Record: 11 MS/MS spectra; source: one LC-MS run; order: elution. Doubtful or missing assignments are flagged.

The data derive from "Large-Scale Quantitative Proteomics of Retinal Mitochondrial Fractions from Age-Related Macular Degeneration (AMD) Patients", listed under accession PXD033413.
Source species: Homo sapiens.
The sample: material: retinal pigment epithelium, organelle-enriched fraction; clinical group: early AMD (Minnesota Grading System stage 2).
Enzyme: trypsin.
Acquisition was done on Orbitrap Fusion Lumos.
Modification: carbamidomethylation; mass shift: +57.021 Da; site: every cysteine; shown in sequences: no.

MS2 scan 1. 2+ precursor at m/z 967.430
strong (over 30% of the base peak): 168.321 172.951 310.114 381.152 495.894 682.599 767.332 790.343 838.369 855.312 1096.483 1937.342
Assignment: DGHATDEEKLASTSCGQK
Conf.: 90%
Alternatives: none
Theoretical neutral mass: 1932.8483 Da | Share of listed intensity explained: 61%
Interpreted peaks: 310.114 b3 | 381.152 b4 | 767.332 y7 | 838.369 y8 | 855.312 b8 | 1096.483 b10

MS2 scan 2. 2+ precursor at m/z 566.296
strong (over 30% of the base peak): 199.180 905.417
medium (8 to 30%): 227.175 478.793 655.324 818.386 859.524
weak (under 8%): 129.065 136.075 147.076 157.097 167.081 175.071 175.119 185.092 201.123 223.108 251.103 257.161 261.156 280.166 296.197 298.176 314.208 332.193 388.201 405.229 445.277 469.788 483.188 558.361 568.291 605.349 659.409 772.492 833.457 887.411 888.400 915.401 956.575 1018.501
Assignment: LISYSYMVR
Conf.: 99%
Alternatives: none
Theoretical neutral mass: 1130.5794 Da | Share of listed intensity explained: 76%
Interpreted peaks: 136.075 immonium Y | 175.119 y1 | 199.180 a2 | 201.123 internal IS | 223.108 internal SY-CO | 227.175 b2 | 251.103 internal SY | 257.161 y2-NH3 | 296.197 b3-H2O | 314.208 b3 | 388.201 y3-NH3 | 405.229 y3 | 568.291 y4 | 655.324 y5 | 818.386 y6 | 887.411 y7-H2O | 888.400 y7-NH3 | 905.417 y7 | 1018.501 y8

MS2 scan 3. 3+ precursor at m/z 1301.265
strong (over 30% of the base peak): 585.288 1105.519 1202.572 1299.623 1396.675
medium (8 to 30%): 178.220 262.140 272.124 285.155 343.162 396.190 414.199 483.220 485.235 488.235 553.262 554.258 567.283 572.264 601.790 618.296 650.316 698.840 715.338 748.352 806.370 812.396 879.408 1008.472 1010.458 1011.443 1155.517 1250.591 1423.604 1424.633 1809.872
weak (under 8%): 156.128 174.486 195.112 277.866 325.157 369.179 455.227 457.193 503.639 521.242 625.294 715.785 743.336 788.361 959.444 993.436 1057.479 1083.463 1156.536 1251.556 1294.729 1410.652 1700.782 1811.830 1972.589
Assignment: AAEAAASAYYNPGNPHNVYMPTSQPPPPPYYPPEDK
Conf.: 90%
Alternatives: none
Theoretical neutral mass: 3900.7730 Da | Share of listed intensity explained: 71%
Interpreted peaks: 195.112 internal PP | 262.140 y2 | 272.124 b3 | 343.162 b4 | 396.190 b5-H2O | 414.199 b5 | 455.227 internal PPPY | 485.235 b6 | 488.235 y4 | 521.242 internal PPYY | 553.262 y9 2+ | 554.258 b7-H2O | 567.283 y5-H2O | 572.264 b7 | 585.288 y5 | 601.790 y10 2+ | 618.296 internal PPPYY | 625.294 b8-H2O | 650.316 y11 2+ | 698.840 y12 2+ | 748.352 y6 | 788.361 b9-H2O | 806.370 b9 | 1008.472 y8 | 1105.519 y9 | 1202.572 y10 | 1299.623 y11 | 1396.675 y12 | 1809.872 y16 | 1811.830 b34-H2O 2+

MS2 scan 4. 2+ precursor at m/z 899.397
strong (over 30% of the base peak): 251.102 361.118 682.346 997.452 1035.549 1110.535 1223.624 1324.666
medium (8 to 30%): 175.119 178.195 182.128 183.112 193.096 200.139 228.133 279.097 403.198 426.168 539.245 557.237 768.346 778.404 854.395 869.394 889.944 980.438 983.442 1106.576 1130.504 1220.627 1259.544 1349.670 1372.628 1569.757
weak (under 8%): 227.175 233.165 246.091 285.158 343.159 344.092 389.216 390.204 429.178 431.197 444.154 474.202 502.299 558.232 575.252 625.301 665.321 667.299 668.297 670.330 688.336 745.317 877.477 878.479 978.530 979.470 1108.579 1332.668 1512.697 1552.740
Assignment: DYFLEFEGDPHCLR
Conf.: 99%
Alternatives: none
Theoretical neutral mass: 1796.7828 Da | Share of listed intensity explained: 35%
Interpreted peaks: 175.119 y1 | 251.102 a2 | 279.097 b2 | 390.204 internal FLE | 426.168 b3 | 539.245 b4 | 557.237 y9-NH3 2+ | 665.321 y5-NH3 | 668.297 b5 | 682.346 y5 | 854.395 y7 | 983.442 y8 | 1130.504 y9 | 1259.544 y10 | 1372.628 y11

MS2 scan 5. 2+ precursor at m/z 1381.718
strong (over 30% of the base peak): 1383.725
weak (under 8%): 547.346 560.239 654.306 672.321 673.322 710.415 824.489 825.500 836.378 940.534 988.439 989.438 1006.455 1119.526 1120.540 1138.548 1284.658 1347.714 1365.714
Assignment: LQRLQQALEM[Oxidation]GVSSLMALVTTDWR
Conf.: 50%
Alternatives: LQRLQQALEMGVSSLM[Oxidation]ALVTTDWR (confidence 10%)
Interpreted peaks for the first candidate: 560.239 y4-NH3 | 1284.658 b11 | 1365.714 b12-H2O | 1383.725 b12

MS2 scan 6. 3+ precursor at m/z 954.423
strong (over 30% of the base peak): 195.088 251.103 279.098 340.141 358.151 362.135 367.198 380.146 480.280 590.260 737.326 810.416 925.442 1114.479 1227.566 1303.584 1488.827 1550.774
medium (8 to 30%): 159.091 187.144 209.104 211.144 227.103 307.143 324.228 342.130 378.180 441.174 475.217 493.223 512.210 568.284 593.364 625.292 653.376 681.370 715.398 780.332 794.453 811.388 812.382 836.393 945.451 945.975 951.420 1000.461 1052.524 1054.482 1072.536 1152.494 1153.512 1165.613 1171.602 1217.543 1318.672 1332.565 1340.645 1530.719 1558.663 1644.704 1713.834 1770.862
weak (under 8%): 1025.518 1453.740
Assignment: DYTIWLAHSTDPEDYEDGCILGYK
Conf.: 99%
Alternatives: none
Theoretical neutral mass: 2860.2538 Da | Share of listed intensity explained: 34%
Interpreted peaks: 159.091 immonium W | 251.103 a2 | 279.098 b2 | 342.130 internal DPE | 362.135 b3-H2O | 367.198 y3 | 380.146 b3 | 441.174 internal HSTD | 475.217 b4-H2O | 480.280 y4 | 493.223 b4 | 593.364 y5 | 810.416 y7 | 925.442 y8 | 1054.482 y9 | 1217.543 y10 | 1303.584 b11 | 1332.565 y11 | 1558.663 y13 | 1644.704 b14
Likely also present: HGYPLIIYDVFPDACK (2+, m/z 954.47): 195.088 b2 | 307.143 y2 | 358.151 b3 | 378.180 y3 | 568.284 b5 | 590.260 y5 | 681.370 b6 | 737.326 y6 | 794.453 b7 | 836.393 y7 | 951.420 y8 | 1072.536 b9 | 1114.479 y9 | 1171.602 b10 | 1227.566 y10 | 1318.672 b11 | 1340.645 y11 | 1453.740 y12 | 1770.862 y15

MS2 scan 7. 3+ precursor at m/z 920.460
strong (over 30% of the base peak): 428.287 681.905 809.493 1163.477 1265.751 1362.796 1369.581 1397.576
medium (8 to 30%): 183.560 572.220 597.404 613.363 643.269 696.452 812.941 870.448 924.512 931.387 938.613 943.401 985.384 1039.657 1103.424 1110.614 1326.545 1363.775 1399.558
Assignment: RGELPCDDYGYAPPETEIVPLVLR
Conf.: 90%
Alternatives: none
Theoretical neutral mass: 2758.3636 Da | Share of listed intensity explained: 58%
Interpreted peaks: 597.404 y5 | 681.905 y12 2+ | 938.613 y8 | 943.401 b8 | 1039.657 y9 | 1163.477 b10 | 1265.751 y11 | 1326.545 b11 | 1362.796 y12 | 1369.581 a12 | 1397.576 b12

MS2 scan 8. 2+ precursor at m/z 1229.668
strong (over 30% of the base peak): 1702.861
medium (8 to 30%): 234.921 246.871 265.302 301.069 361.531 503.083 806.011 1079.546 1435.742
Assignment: GLVGTVTKPVAGALDFASETAQAVR
Conf.: 60%
Alternatives: none
Interpreted peaks: 1079.546 y10 | 1435.742 y14 | 1702.861 y17

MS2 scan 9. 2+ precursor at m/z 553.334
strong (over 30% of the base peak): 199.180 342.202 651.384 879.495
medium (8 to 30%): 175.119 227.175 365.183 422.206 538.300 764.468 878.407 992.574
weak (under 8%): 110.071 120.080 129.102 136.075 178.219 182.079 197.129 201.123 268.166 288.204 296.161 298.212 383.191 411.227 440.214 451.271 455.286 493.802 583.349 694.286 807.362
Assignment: LLDILSYLR
Conf.: 99%
Alternatives: none
Theoretical neutral mass: 1104.6543 Da | Share of listed intensity explained: 80%
Interpreted peaks: 136.075 immonium Y | 175.119 y1 | 199.180 a2 | 201.123 internal LS | 227.175 b2 | 288.204 y2 | 342.202 b3 | 451.271 y3 | 455.286 b4 | 538.300 y4 | 651.384 y5 | 764.468 y6 | 879.495 y7 | 992.574 y8

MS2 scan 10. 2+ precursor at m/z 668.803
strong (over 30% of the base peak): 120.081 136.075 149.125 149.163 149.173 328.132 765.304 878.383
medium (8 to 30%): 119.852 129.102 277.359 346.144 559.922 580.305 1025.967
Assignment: [Acetyl]-AMTLLEDWCR
Conf.: 90%
Alternatives: none
Theoretical neutral mass: 1335.5951 Da | Share of listed intensity explained: 31%
Interpreted peaks: 328.132 b3-H2O | 346.144 b3 | 765.304 y5 | 878.383 y6

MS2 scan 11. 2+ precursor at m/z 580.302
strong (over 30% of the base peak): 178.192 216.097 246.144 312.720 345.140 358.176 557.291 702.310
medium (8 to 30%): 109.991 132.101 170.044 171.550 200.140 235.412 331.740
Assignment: [Gln->pyro-Glu]-QFVSQELVNL
Conf.: 90%
Alternatives: none
Theoretical neutral mass: 1158.5921 Da | Share of listed intensity explained: 41%
Interpreted peaks: 132.101 y1 | 246.144 y2 | 345.140 internal SQE | 358.176 b3 | 702.310 b6